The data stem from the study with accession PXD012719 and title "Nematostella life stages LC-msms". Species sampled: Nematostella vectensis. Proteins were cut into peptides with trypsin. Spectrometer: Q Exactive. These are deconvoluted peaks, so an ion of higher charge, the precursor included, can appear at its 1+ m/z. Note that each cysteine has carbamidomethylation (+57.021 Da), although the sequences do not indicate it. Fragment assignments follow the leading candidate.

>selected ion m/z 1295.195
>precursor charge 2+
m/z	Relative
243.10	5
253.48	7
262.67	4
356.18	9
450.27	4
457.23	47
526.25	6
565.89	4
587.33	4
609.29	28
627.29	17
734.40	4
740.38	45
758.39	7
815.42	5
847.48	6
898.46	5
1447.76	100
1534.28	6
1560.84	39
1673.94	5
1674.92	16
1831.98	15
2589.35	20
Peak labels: b2 243.10, b3 356.18, y4 450.27, b4 457.23, b5-H2O 526.25, y5 587.33, b6-H2O 627.29, y6 734.40, b7-H2O 740.38, b7 758.39, b8 815.42, y7 847.48, b9-H2O 898.46, y13 1447.76, y14 1560.84, y15 1673.94, y17 1831.98
What it could be:
- [Acetyl]-AELTSTLGTIIPTSLSDIFHGFVK [confident, 99%]
Modified residues: acetylation on the N-terminus
Theoretical neutral mass: 2588.3738 Da
Backbone bonds with an ion: 12 of 23
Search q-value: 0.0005
Protein: Acetylserotonin O-methyltransferase (NEMVEDRAFT_v1g123672, A7SMG7)
Position in protein: 2-25
Taxon: Nematostella vectensis
Observed mass: 2588.375 Da
Stretches of unproven order: A1-E2, S5-L7, P12-D17, G21-K24